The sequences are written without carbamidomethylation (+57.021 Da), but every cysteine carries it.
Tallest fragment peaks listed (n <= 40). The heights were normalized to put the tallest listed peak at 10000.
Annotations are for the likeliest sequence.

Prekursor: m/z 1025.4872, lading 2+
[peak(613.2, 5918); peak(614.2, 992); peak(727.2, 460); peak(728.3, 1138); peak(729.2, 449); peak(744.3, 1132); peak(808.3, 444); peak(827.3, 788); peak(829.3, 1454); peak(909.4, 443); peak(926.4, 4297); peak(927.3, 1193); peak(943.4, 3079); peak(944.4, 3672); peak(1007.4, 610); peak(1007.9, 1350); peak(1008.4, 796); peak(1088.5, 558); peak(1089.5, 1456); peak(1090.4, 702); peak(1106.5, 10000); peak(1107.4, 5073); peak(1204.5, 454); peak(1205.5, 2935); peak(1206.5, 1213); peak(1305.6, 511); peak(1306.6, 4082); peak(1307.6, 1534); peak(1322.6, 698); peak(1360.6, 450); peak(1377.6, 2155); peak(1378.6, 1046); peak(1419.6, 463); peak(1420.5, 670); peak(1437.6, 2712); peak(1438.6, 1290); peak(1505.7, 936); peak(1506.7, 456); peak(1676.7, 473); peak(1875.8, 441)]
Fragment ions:
y6: 613.2
y7: 728.3
y8: 829.3
y9: 943.4
y10: 1106.5
y11: 1205.5
y12: 1306.6
y13: 1377.6
y14: 1505.7
b7: 744.3
b9: 944.4
b12: 1322.6
b13: 1437.6
b16: 1676.7
b18: 1875.8
y10-H2O: 1088.5
y13-NH3: 1360.6
y15-H2O++: 808.3
b7-NH3: 727.2
b8-H2O: 827.3
b11-NH3: 1204.5
b12-NH3: 1305.6
b13-H2O: 1419.6
b13-NH3: 1420.5
b9-H2O or y9-NH3: 926.4
b10-H2O or y10-NH3: 1089.5
y6 13C: 614.2
y7 13C: 729.2
y11 13C: 1206.5
y12 13C: 1307.6
y13 13C: 1378.6
b13 13C: 1438.6
Rank 1: LGDMQQATVYNTDPAAQAR
Posterior probability: 99%
Runners-up: -
Modified residues: none
Formula: C85H136N26O31S
Monoisotopic mass: 2048.9586 Da
Backbone bonds with an ion: 11 of 18
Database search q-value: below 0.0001
Observed mass: 2048.960 Da
Order not shown by the fragments: L1-Q5, P14-A16, Q17-A18

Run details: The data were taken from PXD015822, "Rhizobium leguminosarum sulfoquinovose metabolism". The origin of the sample is Rhizobium cf. leguminosarum. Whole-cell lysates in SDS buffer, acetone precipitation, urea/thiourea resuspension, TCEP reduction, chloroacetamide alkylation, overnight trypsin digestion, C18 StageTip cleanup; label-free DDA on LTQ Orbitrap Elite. Recorded for this sample: material: whole cell lysate; treatment: sulfoquinovose. Enzyme used for proteolysis: trypsin. Fragmentation was carried out by CID, with LTQ Orbitrap Elite as the instrument. Fragment m/z values are accurate only to about 0.5.